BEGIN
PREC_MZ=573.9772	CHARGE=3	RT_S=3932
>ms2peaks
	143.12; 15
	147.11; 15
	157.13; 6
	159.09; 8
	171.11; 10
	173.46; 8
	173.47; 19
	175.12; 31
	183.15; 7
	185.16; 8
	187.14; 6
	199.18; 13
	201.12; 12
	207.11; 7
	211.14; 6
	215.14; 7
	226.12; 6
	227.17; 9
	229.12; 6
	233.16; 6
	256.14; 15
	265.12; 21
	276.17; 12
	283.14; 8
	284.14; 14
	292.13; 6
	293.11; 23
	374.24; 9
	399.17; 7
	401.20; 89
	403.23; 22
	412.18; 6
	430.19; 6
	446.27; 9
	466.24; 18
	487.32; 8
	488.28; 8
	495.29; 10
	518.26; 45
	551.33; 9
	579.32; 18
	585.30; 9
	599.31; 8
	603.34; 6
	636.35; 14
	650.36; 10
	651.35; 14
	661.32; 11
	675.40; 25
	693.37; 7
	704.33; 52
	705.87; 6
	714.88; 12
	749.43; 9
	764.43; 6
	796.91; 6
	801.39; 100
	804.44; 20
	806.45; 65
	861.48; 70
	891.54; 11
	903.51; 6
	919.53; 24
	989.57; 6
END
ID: LNTHIGIGIPWDLDR [confident, 99%]
PTMs: none
Calculated mass: 1718.9104 Da
Intensity explained: 57%
Backbone bonds with an ion: 10 of 14
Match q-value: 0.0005
Residues the ladder does not order: L1-H4, L13-D14
Fragment annotation: [(175.12, "y1"), (403.23, "y3"), (518.26, "y4"), (704.33, "y5"), (801.39, "y6"), (401.20, "y6 2+"), (466.24, "b4"), (579.32, "b5"), (636.35, "b6"), (749.43, "b7"), (806.45, "b8"), (919.53, "b9"), (551.33, "a5"), (891.54, "a9"), (143.12, "internal-IG-CO"), (171.11, "internal-IG"), (183.15, "internal-IP-CO"), (201.12, "internal-DL-CO"), (211.14, "internal-IP"), (229.12, "internal-DL"), (256.14, "internal-PW-CO"), (284.14, "internal-PW"), (399.17, "internal-PWD"), (159.09, "imm(W)")]

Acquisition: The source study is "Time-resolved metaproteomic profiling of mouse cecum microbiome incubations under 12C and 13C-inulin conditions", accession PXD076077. Proteolysis was carried out with trypsin. Mass spectrometer: Orbitrap Fusion. Fragmentation method: HCD.